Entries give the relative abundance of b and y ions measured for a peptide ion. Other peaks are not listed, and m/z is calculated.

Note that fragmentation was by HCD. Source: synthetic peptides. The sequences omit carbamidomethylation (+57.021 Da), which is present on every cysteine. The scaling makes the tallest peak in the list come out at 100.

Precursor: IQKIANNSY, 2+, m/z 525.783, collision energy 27
182.081 40 y1
242.150 58 b2
269.113 34 y2
334.708 2 b6++
370.245 10 b3
383.156 6 y3
391.730 9 b7++
435.246 24 b8++
469.241 5 y8++
483.329 16 b4
497.199 7 y4
554.366 16 b5
568.236 7 y5
668.409 8 b6
681.320 9 y6
782.452 15 b7
809.415 100 y7
869.484 17 b8
937.474 38 y8

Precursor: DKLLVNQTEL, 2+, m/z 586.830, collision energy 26
132.102 51 y1
244.129 26 b2
261.145 13 y2
342.208 10 b6++
357.213 17 b3
362.192 18 y3
406.237 8 b7++
456.761 19 b8++
470.297 72 b4
490.251 10 y4
521.282 10 b9++
569.366 100 b5
604.294 39 y5
683.409 12 b6
703.362 16 y6
811.467 32 b7
816.446 9 y7
912.515 40 b8
1041.557 73 b9

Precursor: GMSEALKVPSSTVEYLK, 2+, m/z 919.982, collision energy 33
147.113 14 y1
189.069 4 b2
260.197 10 y2
276.101 5 b3
405.144 4 b4
423.260 14 y3
476.181 17 b5
552.303 10 y4
589.265 19 b6
625.853 1 y11++
651.371 5 y5
708.856 2 b14++
717.360 8 b7
752.419 2 y6
816.428 54 b8
825.951 2 y15++
839.451 3 y7
926.483 1 y8
1023.536 100 y9
1122.604 35 y10
1188.593 3 b12
1250.699 24 y11
1287.661 2 b13
1363.783 8 y12
1416.704 5 b14
1434.820 4 y13
1579.767 2 b15

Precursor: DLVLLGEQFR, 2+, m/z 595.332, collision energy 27
175.119 3 y1
229.118 64 b2
322.187 3 y2
328.187 71 b3
375.201 3 y6++
431.743 3 y7++
441.271 34 b4
450.246 5 y3
481.277 4 y8++
554.355 6 b5
579.289 9 y4
636.310 100 y5
749.394 61 y6
862.478 57 y7
961.547 11 y8

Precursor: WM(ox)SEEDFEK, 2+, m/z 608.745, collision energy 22
147.113 8 y1
276.155 5 y2
334.122 44 b2
421.154 3 b3
423.224 10 y3
515.705 1 y8++
538.251 7 y4
550.197 2 b4
667.293 8 y5
679.239 1 b5
794.266 4 b6
796.336 7 y6
883.368 100 y7
1030.403 19 y8
1070.377 3 b8

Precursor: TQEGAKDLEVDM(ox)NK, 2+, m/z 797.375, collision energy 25
230.114 75 b2
261.156 25 y2
359.156 42 b3
408.191 100 y3
487.215 33 b5
523.218 50 y4
615.310 33 b6
618.300 25 y11++
622.286 50 y5
682.822 100 y12++
730.337 50 b7
746.851 8 y13++
751.329 17 y6
843.421 33 b8
864.413 42 y7
972.463 42 b9
979.440 75 y8
1071.532 42 b10
1107.535 42 y9
1186.559 75 b11
1235.594 42 y11
1364.636 42 y12